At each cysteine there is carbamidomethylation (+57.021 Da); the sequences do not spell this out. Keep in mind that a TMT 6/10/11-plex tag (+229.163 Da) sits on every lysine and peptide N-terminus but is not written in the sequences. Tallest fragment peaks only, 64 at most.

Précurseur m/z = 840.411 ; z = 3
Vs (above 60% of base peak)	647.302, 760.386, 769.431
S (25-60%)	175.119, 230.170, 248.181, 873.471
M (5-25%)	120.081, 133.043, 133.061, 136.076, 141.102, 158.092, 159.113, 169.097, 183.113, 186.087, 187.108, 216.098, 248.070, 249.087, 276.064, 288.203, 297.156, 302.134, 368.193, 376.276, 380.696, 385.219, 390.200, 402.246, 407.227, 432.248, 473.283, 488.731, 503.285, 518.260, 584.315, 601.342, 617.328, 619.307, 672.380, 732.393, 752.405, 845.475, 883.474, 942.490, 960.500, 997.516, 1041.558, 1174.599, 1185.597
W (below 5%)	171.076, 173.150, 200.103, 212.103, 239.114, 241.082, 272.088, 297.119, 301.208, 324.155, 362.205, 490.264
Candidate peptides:
1) CQEILSVDCSTNNPAQANLR (secure)
Calculated monoisotopic mass: 2518.2107 Da; Intensity explained: 83%; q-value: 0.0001; Species: Mus musculus; Stretches of unproven order: V7-D8, S10-T11
Fragment matches: 133.043 (imm. C(cam)), 141.102 (int. PA-28), 158.092 (y1-17), 159.113 (int. SV-28), 169.097 (int. PA), 175.119 (y1), 186.087 (int. AN), 187.108 (int. SV), 200.103 (int. AQ), 212.103 (int. NP), 216.098 (int. TN), 230.170 (tag ion), 248.070 (int. CS), 276.064 (int. DC), 288.203 (y2), 297.156 (int. PAQ), 302.134 (int. SVD), 362.205 (a1), 368.193 (int. PAQA), 385.219 (y7^2), 390.200 (b1), 402.246 (y3), 473.283 (y4), 490.264 (a2), 518.260 (b2), 584.315 (y5-17), 601.342 (y5), 619.307 (a3), 647.302 (b3), 672.380 (y6), 732.393 (a4), 752.405 (y7-17), 760.386 (b4), 769.431 (y7), 845.475 (a5), 873.471 (b5), 883.474 (y8), 942.490 (b6-18), 960.500 (b6), 997.516 (y9), 1041.558 (b7-18), 1174.599 (b8), 1185.597 (y11)

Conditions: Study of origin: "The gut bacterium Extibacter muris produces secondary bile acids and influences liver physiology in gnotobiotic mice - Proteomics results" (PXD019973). Sample organism: Mus musculus. Sample conditions: material: liver. The digesting enzyme was trypsin. Instrument used: Q Exactive HF.